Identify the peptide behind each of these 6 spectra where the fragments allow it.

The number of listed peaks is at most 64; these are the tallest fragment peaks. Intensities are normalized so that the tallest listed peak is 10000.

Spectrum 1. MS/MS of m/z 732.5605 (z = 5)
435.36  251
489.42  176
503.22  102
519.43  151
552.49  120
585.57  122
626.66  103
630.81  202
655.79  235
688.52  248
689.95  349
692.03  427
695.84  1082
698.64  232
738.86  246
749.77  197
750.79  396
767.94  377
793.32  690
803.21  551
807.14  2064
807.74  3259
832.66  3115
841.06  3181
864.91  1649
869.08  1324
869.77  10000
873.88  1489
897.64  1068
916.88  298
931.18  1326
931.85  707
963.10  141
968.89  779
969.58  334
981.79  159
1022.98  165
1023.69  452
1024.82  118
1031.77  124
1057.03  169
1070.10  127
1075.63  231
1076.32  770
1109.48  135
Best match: not identified

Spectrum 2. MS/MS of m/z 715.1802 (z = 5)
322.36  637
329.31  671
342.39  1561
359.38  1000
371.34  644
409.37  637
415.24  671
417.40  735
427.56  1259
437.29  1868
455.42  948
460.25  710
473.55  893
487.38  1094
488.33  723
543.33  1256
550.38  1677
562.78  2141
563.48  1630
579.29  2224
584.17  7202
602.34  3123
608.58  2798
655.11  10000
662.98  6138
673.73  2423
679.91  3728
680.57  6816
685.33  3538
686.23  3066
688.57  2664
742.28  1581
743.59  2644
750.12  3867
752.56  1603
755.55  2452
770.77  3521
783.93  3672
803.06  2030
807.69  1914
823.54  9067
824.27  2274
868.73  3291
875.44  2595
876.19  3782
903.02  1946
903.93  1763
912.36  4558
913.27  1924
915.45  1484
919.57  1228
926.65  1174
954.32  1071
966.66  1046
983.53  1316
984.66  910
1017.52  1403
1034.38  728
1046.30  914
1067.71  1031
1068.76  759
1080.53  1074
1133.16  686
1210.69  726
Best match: TKVPEVTKPSLSQPTAASPIGSSPSPPVN[Deamidated]GGNNAKR (confidence 0.60); else TKVPEVTKPSLSQPTAASPIGSSPSPPVNGGN[Deamidated]NAKR (confidence 0.10)
The fragments leave the site open.
Labelled peaks (top candidate):
b3 329.31
b4-NH3 409.37
y11++ 562.78
y18+++ 584.17
y5 602.34
b18+++ 608.58
y13++ 655.11
b7 or b23+++ 755.55
b17++ 868.73
y18++ 875.44
b18-H2O++ 903.02
b18++ or y9-H2O 912.36
b20++ 1017.52
b10 1067.71
b10 iso1 1068.76

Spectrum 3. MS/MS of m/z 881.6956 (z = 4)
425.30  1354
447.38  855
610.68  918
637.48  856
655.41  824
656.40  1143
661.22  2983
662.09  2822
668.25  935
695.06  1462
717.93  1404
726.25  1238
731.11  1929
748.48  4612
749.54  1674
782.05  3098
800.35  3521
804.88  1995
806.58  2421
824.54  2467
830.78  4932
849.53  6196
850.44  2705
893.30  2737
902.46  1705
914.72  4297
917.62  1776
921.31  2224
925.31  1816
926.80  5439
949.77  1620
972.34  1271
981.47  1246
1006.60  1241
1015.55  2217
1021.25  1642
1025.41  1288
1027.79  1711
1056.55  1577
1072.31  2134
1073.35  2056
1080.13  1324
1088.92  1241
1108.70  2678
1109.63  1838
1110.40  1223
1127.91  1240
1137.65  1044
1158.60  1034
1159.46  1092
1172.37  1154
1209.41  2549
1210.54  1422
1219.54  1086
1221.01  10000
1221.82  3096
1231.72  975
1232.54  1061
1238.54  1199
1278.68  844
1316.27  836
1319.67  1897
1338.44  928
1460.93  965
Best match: IKVPEQIKPSVSQPQPANSNN[Deamidated]GTSTATSTNNNAK (confidence 0.25); else IKVPEQIKPSVSQPQPAN[Deamidated]SNNGTSTATSTNNNAK (confidence 0.20); else IKVPEQIKPSVSQPQ[Deamidated]PANSNNGTSTATSTNNNAK (confidence 0.15); else IKVPEQIKPSVSQPQPANSN[Deamidated]NGTSTATSTNNNAK (confidence 0.05)
The fragments leave the site open.
Labelled peaks (top candidate):
y8++ 425.30
b11++ 610.68
b13++ 717.93
y7 748.48
y7 iso1 749.54
b15++ 830.78
y8 849.53
y8 iso1 850.44
y9-H2O 902.46
b17++ 914.72
b19++ or b9-H2O 1015.55
b20++ 1072.31
y11 1108.70
b22++ 1158.60
b26++ 1338.44

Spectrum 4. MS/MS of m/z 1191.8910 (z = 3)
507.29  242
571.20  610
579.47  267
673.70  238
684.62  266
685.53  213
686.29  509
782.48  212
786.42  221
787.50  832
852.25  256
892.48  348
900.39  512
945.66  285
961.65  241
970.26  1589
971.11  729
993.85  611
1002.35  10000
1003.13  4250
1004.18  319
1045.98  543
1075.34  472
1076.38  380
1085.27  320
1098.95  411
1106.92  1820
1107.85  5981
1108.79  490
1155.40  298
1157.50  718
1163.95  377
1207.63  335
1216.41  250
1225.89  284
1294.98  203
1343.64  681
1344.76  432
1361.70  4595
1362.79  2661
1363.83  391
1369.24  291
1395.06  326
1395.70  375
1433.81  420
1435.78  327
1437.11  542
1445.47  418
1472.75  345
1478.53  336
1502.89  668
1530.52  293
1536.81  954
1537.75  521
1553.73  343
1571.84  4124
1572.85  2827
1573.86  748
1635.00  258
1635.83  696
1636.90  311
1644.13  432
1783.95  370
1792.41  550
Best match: SGENQSVDKSDTIPIPNGVVTNNSGYITN[Deamidated]GYM[Oxidation]GK (confidence 0.90)
Labelled peaks:
y5 571.20
y6 686.29
b15++ 786.42
y7 787.50
y8 900.39
b19++ 970.26
y19++ 1002.35
y21++ 1106.92
y11 1207.63
b13-H2O 1343.64
b13 1361.70
b13 iso1 1362.79
y14 1536.81
y14 iso1 1537.75
b15-H2O 1553.73
b15 1571.84
b15 iso1 1572.85
y15 1635.83
y15 iso1 1636.90

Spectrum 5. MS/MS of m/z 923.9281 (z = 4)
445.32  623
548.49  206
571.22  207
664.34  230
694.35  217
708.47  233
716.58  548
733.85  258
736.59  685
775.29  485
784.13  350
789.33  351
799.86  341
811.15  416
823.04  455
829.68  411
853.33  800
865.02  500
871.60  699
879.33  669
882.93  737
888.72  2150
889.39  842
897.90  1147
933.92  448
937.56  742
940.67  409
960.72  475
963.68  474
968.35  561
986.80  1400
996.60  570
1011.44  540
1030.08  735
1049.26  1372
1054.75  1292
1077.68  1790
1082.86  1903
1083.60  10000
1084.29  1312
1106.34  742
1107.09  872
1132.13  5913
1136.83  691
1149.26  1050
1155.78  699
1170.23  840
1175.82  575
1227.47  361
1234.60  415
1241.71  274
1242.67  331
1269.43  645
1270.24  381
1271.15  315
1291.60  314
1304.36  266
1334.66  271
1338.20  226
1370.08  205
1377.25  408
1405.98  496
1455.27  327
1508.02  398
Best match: TFGGFASSSFGEQKPTGTFSSGGGSVASQGFGFSSPNK with an M+1 precursor (confidence 0.85)
Labelled peaks:
y4 445.32
y7 736.59
y9 940.67
b19++ 968.35
y23++ 1082.86
b22++ 1083.60
y11 1155.78
b27++ 1269.43

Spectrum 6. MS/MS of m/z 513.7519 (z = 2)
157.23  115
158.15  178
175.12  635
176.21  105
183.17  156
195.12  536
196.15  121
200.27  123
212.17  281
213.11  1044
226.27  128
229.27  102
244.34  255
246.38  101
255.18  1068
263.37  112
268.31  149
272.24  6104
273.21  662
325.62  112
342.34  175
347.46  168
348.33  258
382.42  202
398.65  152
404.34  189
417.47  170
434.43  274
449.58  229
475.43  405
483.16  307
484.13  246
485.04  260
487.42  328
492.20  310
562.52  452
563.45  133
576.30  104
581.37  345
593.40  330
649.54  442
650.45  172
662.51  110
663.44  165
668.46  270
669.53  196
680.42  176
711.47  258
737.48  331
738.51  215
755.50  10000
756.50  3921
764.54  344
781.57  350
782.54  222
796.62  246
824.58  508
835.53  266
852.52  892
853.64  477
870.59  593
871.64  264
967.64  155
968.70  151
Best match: RN[Deamidated]SSFSTAR (confidence 0.99)
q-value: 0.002
Labelled peaks:
y1 175.12
a2 244.34
b2-NH3 255.18
b2 272.24
y4 434.43
y5 581.37
b5 593.40
y6 668.46
y7-H2O 737.48
y7 755.50
y7 iso1 756.50
b7-NH3 764.54
b7 781.57
b7 iso1 782.54
a8 824.58
b8-NH3 835.53
b8 852.52
b8 iso1 853.64
y8 870.59
y8 iso1 871.64

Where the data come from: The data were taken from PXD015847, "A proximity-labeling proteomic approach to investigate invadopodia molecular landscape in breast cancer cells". The biological material was derived from Homo sapiens. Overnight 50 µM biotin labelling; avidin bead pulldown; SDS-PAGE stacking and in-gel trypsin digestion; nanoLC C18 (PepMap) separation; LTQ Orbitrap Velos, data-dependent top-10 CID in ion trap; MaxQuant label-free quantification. Digestion protease: trypsin. MS/MS acquired on LTQ Orbitrap Velos. Fragments were measured at unit resolution, so match them within 0.5 m/z.